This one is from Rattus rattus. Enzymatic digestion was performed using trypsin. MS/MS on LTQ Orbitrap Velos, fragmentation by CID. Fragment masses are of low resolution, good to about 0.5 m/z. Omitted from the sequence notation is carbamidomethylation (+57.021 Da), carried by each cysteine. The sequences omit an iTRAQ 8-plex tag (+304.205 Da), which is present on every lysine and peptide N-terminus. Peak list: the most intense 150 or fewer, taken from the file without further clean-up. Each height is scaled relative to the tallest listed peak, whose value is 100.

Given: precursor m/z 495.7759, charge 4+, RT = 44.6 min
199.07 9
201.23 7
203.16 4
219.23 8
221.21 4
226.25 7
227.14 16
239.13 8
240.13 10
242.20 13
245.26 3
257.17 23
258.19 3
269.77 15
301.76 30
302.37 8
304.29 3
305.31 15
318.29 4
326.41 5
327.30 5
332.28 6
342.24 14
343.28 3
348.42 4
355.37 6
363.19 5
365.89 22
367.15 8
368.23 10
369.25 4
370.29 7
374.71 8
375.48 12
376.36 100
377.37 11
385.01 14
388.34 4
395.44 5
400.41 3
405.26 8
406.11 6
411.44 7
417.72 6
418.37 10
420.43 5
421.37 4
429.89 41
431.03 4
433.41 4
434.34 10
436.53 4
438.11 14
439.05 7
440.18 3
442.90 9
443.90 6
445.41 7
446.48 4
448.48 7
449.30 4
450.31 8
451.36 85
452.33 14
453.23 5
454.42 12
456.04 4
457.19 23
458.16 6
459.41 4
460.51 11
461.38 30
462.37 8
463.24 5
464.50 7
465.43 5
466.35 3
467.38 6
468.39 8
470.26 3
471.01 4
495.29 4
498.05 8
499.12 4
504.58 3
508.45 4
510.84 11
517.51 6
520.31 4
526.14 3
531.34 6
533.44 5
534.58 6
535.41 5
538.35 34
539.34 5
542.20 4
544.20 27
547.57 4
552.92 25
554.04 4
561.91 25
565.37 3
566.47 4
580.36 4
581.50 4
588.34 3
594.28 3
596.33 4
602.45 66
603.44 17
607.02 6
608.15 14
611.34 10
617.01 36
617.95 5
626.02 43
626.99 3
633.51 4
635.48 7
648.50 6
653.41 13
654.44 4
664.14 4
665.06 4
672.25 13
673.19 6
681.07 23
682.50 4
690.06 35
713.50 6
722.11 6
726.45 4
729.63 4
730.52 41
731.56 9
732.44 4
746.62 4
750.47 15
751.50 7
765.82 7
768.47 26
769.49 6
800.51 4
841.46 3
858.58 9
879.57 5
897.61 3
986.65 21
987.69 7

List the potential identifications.
1) ALLQQQPEDDSK (near certain)

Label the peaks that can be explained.
376.36 b1
451.36 y1
602.45 b3
626.02 y8++
730.52 b4
429.89 b5++
617.01 y8-H2O++
690.06 y9++
538.35 y2
461.38 a2
768.47 y4
561.91 y7++
986.65 b6
603.44 b3 isotope
750.47 y4-H2O
269.77 y2++
452.33 y1 isotope
653.41 y3
377.37 b1 isotope
434.34 y1-NH3
858.58 b5
731.56 b4 isotope
751.50 y4-H2O isotope
987.69 b6 isotope
769.49 y4 isotope
539.34 y2 isotope
654.44 y3 isotope

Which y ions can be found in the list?
y1, y2, y3, y4, y7, y8 and y9.

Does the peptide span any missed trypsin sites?
Zero.

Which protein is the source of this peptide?
Signal recognition particle subunit SRP68 (Srp68, A0A8I6G2B2, Rattus norvegicus), residues 472 to 483.